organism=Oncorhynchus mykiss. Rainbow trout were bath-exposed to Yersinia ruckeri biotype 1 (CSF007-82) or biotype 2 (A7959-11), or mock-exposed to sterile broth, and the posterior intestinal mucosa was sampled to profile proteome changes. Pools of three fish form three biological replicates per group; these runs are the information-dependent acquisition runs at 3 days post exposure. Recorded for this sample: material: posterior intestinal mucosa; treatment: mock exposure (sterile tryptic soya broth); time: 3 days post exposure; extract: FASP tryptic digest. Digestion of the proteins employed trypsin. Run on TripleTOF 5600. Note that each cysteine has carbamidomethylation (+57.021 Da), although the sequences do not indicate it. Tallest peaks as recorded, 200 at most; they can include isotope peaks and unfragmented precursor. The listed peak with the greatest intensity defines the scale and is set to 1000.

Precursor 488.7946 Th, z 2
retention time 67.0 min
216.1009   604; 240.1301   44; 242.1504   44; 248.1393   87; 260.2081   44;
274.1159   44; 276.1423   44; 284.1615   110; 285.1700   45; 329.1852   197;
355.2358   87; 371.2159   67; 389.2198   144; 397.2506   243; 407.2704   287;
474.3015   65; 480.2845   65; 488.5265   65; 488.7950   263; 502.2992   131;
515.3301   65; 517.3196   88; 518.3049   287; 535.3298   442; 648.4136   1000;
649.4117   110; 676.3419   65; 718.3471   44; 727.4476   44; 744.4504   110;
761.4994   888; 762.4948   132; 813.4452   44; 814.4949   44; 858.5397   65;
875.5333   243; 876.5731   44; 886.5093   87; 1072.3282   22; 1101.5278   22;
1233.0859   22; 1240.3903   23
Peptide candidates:
1. TNILQFIK	confident
Formula: C46H77N11O12
Monoisotopic mass: 975.5753 Da
Cleavages seen: 4 of 7
Peaks accounted for: 216.10 b2; 242.15 int(LQ); 329.19 b3; 355.24 int(ILQ); 389.22 int(LQF); 407.27 y3; 480.28 precursor-NH3 2+; 517.32 y4-H2O; 518.30 y4-NH3; 535.33 y4; 648.41 y5; 649.41 y5 isotope; 761.50 y6